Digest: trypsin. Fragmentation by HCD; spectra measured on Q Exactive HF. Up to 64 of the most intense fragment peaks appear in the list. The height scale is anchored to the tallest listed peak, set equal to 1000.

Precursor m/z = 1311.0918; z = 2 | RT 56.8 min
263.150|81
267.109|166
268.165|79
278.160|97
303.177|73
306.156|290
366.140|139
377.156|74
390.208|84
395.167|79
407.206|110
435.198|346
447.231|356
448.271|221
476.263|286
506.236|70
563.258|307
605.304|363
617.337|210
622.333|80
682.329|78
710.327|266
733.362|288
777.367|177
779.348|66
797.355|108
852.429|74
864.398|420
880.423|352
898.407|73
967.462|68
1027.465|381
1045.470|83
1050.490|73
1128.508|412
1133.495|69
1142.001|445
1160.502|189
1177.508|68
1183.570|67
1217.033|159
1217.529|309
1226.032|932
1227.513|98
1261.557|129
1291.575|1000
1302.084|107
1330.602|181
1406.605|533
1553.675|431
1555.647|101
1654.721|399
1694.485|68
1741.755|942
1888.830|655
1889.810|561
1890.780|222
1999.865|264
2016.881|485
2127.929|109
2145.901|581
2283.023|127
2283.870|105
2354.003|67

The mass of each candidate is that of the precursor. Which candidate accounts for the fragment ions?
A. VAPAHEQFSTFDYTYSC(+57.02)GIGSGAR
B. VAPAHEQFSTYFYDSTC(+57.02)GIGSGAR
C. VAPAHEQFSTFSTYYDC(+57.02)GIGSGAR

Candidate A, VAPAHEQFSTFDYTYSC(+57.02)GIGSGAR. b and y ions that find a matching peak: 28 for A, 23 for B and 24 for C.

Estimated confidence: very strong, 99%
Annotation: internal-HE 267.109; b3+ 268.165; y3+ 303.177; internal-PAH 306.156; internal-HEQ-H2O 377.156; y4+ 390.208; internal-HEQ 395.167; internal-PAHE 435.198; y5+ 447.231; b5+ 476.263; internal-PAHEQ 563.258; b6+ 605.304; y7+ 617.337; internal-PAHEQF 710.327; b7+ 733.362; y8+ 777.367; y9+ 864.398; b8+ 880.423; b9+ 967.462; y10+ 1027.465; b10-H2O+ 1050.490; y11+ 1128.508; y20-NH3++ 1133.495; y20++ 1142.001; y21++ 1177.508; y22-H2O++ 1217.033; y22-NH3++ 1217.529; y22++ 1226.032; y23++ 1261.557; y12+ 1291.575; precursor-H2O++ 1302.084; b12+ 1330.602; y13+ 1406.605; y14+ 1553.675; y15+ 1654.721; y16+ 1741.755; y17+ 1888.830; y18-NH3+ 1999.865; y18+ 2016.881; y19-H2O+ 2127.929; y19+ 2145.901; y21+ 2354.003